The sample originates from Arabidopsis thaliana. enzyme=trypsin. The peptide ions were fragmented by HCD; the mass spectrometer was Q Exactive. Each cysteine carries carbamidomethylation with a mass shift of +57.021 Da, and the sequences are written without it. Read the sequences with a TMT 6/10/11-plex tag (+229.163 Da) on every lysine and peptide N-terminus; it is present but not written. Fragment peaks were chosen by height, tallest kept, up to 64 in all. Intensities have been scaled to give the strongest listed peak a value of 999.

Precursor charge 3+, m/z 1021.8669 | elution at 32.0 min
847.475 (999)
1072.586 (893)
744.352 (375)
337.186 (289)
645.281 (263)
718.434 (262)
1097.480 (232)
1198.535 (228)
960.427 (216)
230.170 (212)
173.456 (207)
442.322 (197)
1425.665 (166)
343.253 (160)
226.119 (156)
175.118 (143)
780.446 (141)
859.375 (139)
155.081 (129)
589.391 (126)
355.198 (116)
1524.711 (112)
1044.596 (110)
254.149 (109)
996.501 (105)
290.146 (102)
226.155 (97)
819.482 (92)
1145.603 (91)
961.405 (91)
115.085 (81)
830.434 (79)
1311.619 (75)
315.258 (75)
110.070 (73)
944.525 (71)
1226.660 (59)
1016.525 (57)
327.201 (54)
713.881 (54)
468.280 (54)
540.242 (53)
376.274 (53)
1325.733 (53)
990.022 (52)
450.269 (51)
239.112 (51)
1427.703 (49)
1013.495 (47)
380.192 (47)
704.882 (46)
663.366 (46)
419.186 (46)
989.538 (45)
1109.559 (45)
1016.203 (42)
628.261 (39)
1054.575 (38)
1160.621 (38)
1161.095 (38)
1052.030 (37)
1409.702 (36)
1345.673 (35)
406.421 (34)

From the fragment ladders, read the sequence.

A precursor at m/z 1021.8669 with charge 3+ means a neutral mass of 3062.579 Da.

In the y series, reading runs from the C-terminus and begins at water plus a proton (19.018):
y1 175.118: +156.100 = R
y2 290.146: +115.028 = D
y3 419.186: +129.040 = E
y5 645.281: +226.095 = perhaps E + P (order unknown)
y6 744.352: +99.071 = V
y7 859.375: +115.023 = D
y8 960.427: +101.052 = T
y9 1097.480: +137.053 = H
y10 1198.535: +101.055 = T
y11 1311.619: +113.084 = L/I
y12 1425.665: +114.046 = N
Remaining mass between the last y ion and MH+: 1637.92 = unidentified residues

b ions, from the N-terminus, starting at a proton (1.007):
b1 343.253: +342.246 = L/I with the terminal +229.16
b2 442.322: +99.069 = V
b3 589.391: +147.069 = F
b4 718.434: +129.043 = E
b5 847.475: +129.041 = E
b6 944.525: +97.050 = P
b7 1072.586: +128.061 = Q
b9 1226.660: +154.074 = perhaps G + P (order unknown)
b10 1325.733: +99.073 = V

The complement of y 1425.665 lies 313.20 from b 1325.733: unidentified residues

Combined: LVFEEPQ(154.074 Da)V(313.20 Da)NLTHTDV(226.095 Da)EDR. These steps give only the mass of each gap. Leu and Ile weigh the same, so both are written L.

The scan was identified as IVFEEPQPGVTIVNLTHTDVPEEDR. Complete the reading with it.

PG accounts for the 154.074 gap (calc. 154.074).
TIV accounts for the 313.20 gap (calc. 313.200).
PE accounts for the 226.095 gap (calc. 226.095).
Whole peptide: calculated 3062.576 Da, measured 3062.579.

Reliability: 99%
Labelled peaks: y1 at 175.118; y2 at 290.146; y3 at 419.186; y5 at 645.281; y6 at 744.352; y7 at 859.375; y8 at 960.427; y9 at 1097.480; y10 at 1198.535; y11 at 1311.619; y12 at 1425.665; y13 at 1524.711; y18^2+ at 996.501; b1 at 343.253; b2 at 442.322; b3 at 589.391; b4 at 718.434; b5 at 847.475; b6 at 944.525; b7 at 1072.586; b9 at 1226.660; b10 at 1325.733; b19^2+ at 1160.621; y5-NH3 at 628.261; y9-H2O^2+ at 540.242; y19-NH3^2+ at 1052.030; b7-H2O at 1054.575; a1 at 315.258; a5 at 819.482; a7 at 1044.596; prec-NH3^3+ at 1016.203; int PG at 155.081; int PQ at 226.119; int TH at 239.112; int PGV at 254.149; int IVN at 327.201; int PGVT at 355.198; int PQPG at 380.192; int PGVTI at 468.280; immonium H at 110.070; whole tag at 230.170